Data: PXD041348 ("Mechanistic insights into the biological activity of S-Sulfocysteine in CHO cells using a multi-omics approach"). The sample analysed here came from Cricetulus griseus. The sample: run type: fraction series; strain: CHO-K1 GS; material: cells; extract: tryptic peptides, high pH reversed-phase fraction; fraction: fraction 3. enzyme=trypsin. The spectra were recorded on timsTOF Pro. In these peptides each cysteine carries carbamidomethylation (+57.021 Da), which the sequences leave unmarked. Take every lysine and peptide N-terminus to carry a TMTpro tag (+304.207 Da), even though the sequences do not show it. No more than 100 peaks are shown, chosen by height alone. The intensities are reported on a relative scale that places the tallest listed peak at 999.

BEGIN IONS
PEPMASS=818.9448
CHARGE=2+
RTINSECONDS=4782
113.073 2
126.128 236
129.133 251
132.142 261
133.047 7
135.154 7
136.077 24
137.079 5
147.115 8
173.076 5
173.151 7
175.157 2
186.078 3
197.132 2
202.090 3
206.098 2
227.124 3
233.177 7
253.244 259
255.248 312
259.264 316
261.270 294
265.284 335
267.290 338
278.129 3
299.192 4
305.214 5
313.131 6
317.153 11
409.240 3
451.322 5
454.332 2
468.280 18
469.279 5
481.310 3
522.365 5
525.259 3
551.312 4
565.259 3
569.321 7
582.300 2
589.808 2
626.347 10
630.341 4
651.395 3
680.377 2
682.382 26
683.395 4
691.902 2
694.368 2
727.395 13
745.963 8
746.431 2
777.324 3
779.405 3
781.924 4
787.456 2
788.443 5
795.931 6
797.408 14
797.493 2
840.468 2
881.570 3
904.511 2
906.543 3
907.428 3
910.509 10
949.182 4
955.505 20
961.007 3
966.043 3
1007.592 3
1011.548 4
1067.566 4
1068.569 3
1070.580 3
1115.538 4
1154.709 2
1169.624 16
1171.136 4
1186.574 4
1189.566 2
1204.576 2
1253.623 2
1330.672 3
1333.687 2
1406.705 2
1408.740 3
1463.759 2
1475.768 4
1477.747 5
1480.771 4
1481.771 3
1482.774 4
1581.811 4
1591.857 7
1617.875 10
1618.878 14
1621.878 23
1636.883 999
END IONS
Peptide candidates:
* YTGTLDCAK | highly likely
Mods: only the fixed ones
Chemical formula: C59[13C]14H119N13[15N]4O22S
Calculated monoisotopic mass: 1635.8787 Da
Precursor error: -2.3 ppm
Bond coverage: 8 of 8
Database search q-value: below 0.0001
Measured neutral mass: 1635.875 Da
Stretches of unproven order: none
Fragment assignments:
ion	m/z
y1	451.322
y2	522.365
y3	682.382
y4	797.408
y5	910.509
y6	1011.548
y8	1169.624
b1	468.280
b2	569.321
b3	626.347
b4	727.395
b5	840.468
b6	955.505
b7	1115.538
b8	1186.574
y4-H2O	779.405
b2-H2O	551.312
precursor	1636.883
imm. Y	136.077
intact tag	305.214
reporter	126.128
reporter	129.133
reporter	132.142
reporter	135.154
imm. Y isotope	137.079
b1 isotope	469.279